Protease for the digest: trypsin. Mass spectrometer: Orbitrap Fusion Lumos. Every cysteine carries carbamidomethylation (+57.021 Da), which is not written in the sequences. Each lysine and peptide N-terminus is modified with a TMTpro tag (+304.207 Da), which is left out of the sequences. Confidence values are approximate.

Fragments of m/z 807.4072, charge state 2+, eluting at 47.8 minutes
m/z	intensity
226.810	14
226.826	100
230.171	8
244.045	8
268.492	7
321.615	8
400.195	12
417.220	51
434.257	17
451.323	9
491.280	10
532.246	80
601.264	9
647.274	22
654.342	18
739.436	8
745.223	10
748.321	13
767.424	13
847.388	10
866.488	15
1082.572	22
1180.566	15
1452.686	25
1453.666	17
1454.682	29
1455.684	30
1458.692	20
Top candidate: EGYLVTN[+0.9840]DNQR (prob. 99%)
Mods: deamidation on N7; Molecular formula: C62[13C]7H109N17[15N]2O25; Theoretical neutral mass: 1612.8018 Da; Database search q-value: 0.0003; Taxon: Bdellovibrio bacteriovorus; Precursor neutral mass: 1612.800 Da
What each peak is:
400.195,y3-NH3
417.220,y3
434.257,b1
491.280,b2
532.246,y4
647.274,y5
654.342,b3
748.321,y6
767.424,b4
847.388,y7
866.488,b5
1082.572,b7
1180.566,y10